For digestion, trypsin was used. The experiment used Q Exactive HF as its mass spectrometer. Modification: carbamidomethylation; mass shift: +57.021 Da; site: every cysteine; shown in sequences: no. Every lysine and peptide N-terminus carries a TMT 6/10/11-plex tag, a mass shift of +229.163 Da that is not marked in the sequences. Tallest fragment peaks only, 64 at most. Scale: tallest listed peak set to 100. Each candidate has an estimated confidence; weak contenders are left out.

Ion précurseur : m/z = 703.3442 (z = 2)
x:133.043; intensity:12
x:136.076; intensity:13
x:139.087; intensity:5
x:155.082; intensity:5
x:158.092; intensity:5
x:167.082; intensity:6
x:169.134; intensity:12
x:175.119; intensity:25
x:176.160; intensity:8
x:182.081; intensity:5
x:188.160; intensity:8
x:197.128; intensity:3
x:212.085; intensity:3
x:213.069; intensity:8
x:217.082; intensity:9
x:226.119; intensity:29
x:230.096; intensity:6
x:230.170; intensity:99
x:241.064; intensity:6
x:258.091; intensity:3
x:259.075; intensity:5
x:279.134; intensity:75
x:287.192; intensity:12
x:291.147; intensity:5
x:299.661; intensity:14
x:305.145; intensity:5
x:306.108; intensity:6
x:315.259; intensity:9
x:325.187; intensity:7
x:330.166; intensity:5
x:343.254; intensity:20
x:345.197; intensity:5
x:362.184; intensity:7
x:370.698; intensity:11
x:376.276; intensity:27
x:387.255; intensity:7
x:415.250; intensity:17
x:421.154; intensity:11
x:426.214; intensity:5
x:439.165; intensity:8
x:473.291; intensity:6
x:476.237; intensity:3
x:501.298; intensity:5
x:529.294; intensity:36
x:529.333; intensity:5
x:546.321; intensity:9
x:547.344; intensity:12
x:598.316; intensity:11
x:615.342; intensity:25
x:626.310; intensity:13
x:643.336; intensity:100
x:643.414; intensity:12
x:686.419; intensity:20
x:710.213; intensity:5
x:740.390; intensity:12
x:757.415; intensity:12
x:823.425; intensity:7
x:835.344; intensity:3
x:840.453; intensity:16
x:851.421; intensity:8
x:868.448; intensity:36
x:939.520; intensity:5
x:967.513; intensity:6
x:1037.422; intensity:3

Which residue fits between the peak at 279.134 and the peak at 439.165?
gap=160.031; residue=cysteine (C) with carbamidomethylation; residue mass=160.031

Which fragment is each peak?
y1 = 182.08, y2 = 279.13, y3 = 439.17, b1 = 287.19, b2 = 415.25, b3 = 529.29, b4 = 643.34, b5 = 740.39, b6 = 868.45, b7 = 967.51, y3-H2O = 421.15, b4-NH3 = 626.31, b6-NH3 = 851.42, a2 = 387.26, a3 = 501.30, a4 = 615.34, a6 = 840.45, a7 = 939.52, internal PQV = 325.19, immonium C(cam) = 133.04, immonium Y = 136.08, cleaved tag = 230.17

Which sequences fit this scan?
GQNNPQVCPY [90%]

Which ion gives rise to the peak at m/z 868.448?
That's b6 at m/z 868.448, in other words the first 6 residues (GQNNPQ), charge 1+.

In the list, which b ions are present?
b1, b2, b3, b4, b5, b6 and b7.

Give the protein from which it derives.
Homogentisate 1,2-dioxygenase (Hgd, O09173), residues 28 to 37.